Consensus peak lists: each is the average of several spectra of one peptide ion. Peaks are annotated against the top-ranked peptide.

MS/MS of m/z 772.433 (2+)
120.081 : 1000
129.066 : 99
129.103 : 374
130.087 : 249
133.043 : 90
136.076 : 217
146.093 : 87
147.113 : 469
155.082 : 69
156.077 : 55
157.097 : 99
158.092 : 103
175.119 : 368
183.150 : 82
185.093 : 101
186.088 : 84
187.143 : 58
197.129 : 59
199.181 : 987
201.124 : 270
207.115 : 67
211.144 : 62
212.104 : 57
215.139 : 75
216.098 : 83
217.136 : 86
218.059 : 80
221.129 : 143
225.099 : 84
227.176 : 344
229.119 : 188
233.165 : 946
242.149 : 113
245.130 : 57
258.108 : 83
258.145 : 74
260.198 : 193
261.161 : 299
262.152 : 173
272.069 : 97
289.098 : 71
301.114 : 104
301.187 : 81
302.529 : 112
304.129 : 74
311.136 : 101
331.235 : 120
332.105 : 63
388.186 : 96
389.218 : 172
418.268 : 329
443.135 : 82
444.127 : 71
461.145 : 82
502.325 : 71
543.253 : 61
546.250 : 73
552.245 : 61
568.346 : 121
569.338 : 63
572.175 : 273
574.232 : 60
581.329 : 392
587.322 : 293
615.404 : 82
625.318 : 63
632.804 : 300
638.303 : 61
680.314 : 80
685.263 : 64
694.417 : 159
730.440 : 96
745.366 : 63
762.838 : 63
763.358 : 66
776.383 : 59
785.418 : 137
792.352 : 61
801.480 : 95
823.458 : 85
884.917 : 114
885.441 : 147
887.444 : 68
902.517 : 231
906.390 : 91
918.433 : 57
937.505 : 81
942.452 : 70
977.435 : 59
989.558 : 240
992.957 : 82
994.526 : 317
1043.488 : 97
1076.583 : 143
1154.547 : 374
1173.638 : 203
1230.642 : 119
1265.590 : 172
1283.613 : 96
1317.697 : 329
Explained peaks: 129.10 [y1-H2O], 130.09 [y1-NH3], 147.11 [y1], 199.18 [a2], 227.18 [b2], 258.15 [internal ISG], 260.20 [y2], 502.33 [y4], 587.32 [y11++], 615.40 [y5], 730.44 [y6], 801.48 [y7], 902.52 [y8], 989.56 [y9], 1076.58 [y10], 1173.64 [y11], 1230.64 [y12], 1317.70 [y13]
Putative IDs:
  IISGPSSTADIELIK (99%)
Modified residues: none
Chemical formula: C68H118N16O24
Monoisotopic mass: 1542.8505 Da
Explained intensity: 29%
Cleavages seen: 12 of 14
Source protein: Uncharacterized protein YkgG (ykgG, P77433)
Protein positions: 199-213
Protein's organism: Escherichia coli
Residues the ladder does not order: E12-L13

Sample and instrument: The specimen is from Escherichia coli. The fragments were produced by HCD.